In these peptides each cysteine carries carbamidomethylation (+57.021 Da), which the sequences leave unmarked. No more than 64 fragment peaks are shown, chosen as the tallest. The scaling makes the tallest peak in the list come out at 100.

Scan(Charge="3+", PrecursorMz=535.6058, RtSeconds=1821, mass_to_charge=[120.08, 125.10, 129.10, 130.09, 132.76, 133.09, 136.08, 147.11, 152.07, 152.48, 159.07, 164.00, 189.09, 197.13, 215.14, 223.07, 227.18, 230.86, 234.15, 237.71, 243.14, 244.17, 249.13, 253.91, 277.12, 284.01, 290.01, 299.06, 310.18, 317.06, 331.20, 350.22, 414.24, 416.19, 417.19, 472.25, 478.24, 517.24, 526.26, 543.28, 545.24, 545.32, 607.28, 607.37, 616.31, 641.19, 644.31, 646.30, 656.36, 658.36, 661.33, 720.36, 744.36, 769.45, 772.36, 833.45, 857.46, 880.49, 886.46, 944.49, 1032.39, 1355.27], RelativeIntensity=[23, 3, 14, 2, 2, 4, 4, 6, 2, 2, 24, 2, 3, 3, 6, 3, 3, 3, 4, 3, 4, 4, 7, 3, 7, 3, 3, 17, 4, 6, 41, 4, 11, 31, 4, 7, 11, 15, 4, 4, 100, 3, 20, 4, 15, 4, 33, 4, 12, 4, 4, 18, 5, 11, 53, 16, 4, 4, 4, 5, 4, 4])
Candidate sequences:
- RGSDEVQILEM[+15.9949]PSK, very high, 99%
PTMs: oxidation on M11; Elemental formula: C66H113N19O25S; Matched intensity: 70%; Cleavages seen: 10 of 13; Neutral mass: 1603.796 Da; Order not fixed by the main ion series: R1-D4
Identified fragments: 129.10 = y1-H2O | 130.09 = y1-NH3 | 147.11 = y1 | 215.14 = int. LE-CO | 227.18 = int. IL | 234.15 = y2 | 243.14 = int. LE | 331.20 = y3 | 414.24 = y4-CH4SO | 416.19 = b4 | 472.25 = y8-H2O++ | 478.24 = y4 | 517.24 = a5 | 543.28 = y5-CH4SO | 545.24 = b5 | 607.28 = y5 | 616.31 = a6 | 644.31 = b6 | 656.36 = y6-CH4SO | 720.36 = y6 | 769.45 = y7-CH4SO | 772.36 = b7 | 833.45 = y7 | 944.49 = y8-NH3

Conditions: Organism(s): Homo sapiens. Fragmentation used: HCD.